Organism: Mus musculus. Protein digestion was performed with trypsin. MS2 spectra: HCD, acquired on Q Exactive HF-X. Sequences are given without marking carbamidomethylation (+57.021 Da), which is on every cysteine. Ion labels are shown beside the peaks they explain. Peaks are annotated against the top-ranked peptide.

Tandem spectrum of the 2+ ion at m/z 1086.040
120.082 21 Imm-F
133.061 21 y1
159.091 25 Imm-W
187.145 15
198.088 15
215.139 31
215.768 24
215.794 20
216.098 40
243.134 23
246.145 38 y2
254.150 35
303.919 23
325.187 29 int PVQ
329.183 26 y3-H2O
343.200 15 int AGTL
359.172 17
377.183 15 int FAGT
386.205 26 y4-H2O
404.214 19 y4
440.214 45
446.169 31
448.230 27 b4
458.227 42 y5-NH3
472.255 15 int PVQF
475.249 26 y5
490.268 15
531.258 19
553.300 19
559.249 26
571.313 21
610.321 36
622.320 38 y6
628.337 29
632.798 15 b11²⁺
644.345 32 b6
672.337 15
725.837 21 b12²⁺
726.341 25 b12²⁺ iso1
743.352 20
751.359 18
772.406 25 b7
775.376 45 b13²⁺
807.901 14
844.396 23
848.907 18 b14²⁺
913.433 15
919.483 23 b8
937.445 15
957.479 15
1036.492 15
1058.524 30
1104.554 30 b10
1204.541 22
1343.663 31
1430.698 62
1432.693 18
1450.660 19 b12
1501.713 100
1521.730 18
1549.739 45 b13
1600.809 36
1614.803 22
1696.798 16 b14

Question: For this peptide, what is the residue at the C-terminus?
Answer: N = asparagine.

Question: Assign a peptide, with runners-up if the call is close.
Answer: SGFRPVQFGQCWVFAGTLN, strong